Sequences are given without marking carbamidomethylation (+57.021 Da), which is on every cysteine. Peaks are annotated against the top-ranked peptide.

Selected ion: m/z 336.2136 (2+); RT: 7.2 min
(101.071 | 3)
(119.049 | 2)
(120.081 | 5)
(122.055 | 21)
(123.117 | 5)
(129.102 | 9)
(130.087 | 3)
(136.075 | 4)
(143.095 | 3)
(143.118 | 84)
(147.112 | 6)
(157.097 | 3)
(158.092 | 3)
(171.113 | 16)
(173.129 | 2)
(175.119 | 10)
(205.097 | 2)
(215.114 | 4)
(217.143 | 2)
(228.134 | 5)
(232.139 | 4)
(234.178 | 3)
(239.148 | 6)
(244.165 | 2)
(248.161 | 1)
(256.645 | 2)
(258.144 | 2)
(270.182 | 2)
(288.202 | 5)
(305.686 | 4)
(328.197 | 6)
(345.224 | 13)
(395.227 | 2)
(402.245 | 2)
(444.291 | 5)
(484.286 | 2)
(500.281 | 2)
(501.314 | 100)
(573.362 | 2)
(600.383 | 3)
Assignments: 129.102 [internal VG-CO], 143.118 [a2], 157.097 [internal VG], 158.092 [y1-NH3], 171.113 [b2], 175.119 [y1], 215.114 [y2-NH3], 228.134 [b3], 232.139 [y2], 270.182 [internal GVL], 328.197 [y3-NH3], 345.224 [y3], 444.291 [y4], 484.286 [y5-NH3], 501.314 [y5], 600.383 [y6]
Proposed sequence: AVGVLGR
Match probability: 99%
PTMs: none | Molecular formula: C29H54N10O8 | Monoisotopic mass: 670.4126 Da | Share of listed intensity explained: 75%

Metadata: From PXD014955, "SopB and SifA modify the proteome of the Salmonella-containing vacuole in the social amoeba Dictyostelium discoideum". The study's record names Dictyostelium discoideum and Salmonella enterica subsp. enterica serovar Typhimurium str. 14028S. The sample: fraction: gel slice 2. Protease: trypsin. MS2 spectra: HCD, acquired on Q Exactive.